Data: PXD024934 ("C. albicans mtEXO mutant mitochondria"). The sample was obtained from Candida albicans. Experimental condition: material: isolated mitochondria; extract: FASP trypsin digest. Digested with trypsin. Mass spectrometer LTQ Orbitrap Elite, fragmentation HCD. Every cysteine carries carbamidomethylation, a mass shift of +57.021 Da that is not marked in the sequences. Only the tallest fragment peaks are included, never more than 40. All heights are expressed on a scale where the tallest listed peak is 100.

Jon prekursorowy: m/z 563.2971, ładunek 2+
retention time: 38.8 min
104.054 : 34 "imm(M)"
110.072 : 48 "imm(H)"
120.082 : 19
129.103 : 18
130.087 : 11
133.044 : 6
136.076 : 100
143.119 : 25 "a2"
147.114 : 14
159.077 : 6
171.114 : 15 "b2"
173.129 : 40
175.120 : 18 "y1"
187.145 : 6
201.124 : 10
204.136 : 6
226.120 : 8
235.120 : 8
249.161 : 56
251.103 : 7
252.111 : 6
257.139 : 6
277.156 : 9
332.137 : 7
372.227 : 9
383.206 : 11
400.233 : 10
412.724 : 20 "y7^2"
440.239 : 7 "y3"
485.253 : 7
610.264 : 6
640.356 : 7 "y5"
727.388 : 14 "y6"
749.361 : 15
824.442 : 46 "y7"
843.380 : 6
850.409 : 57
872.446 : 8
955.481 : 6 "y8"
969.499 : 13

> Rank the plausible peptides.
GIMPSSIHQR (0.99)

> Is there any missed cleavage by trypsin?
Missed cleavages: none.

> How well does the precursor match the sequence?
Since the calculated m/z is 563.2953, the error works out to +3.2 ppm.

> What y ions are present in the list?
y1, y3, y5, y6, y7 and y8.

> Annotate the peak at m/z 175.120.
It is y1 at m/z 175.120: the last residue (R), charge 1+.